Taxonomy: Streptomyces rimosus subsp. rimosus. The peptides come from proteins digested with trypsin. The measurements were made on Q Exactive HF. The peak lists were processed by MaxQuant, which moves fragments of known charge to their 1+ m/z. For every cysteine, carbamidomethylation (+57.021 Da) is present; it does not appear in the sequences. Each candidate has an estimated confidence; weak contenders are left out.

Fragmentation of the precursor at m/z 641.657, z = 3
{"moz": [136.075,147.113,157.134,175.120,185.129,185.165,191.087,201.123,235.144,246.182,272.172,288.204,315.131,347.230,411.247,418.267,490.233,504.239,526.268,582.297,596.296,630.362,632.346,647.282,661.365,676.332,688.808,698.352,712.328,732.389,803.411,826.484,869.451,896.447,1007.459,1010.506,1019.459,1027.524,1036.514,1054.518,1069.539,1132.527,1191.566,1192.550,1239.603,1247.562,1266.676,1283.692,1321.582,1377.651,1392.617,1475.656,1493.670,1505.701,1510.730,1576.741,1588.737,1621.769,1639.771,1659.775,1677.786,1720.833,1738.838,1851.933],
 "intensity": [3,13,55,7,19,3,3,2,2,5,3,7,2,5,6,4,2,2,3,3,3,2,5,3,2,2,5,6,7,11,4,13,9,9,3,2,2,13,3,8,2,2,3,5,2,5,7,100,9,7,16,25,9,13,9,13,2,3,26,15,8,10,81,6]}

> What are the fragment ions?
y1 +K = 147.113 | y2 +V = 246.182 | y3 +T = 347.230 | y4 +A = 418.267 | y7 +ANE = 732.389 | y8 +H = 869.451 | y10 +GT = 1027.524 | y12 +PD = 1239.603 | y13++ +R = 698.352 | y14 +D = 1510.730 | y15 +E = 1639.771 | y16 +V = 1738.838 | y17 +I = 1851.933 | b2 +AI = 185.129 | b8 = 896.447 | b10 +GT = 1054.518 | b11++ +H = 596.296 | b14 +ANE = 1505.701 | b15 +A = 1576.741 | b16 +T = 1677.786 | y4-NH3++ = 201.123 | y15-H2O = 1621.769 | y16-H2O = 1720.833 | b10-H2O = 1036.514 | b16-H2O = 1659.775 | a2 = 157.134 | internal ANE = 315.131

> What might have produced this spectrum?
AIVEDRPDGTHANEATVK
Confidence: 99%

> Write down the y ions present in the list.
y1, y2, y3, y4, y7, y8, y10, y12, y13, y14, y15, y16 and y17.

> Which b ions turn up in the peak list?
b2, b8, b10, b11, b14, b15 and b16.

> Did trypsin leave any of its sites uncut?
No, none.

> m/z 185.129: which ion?
Peak m/z 185.129 -> b2: the first 2 residues (AI), charge 1+.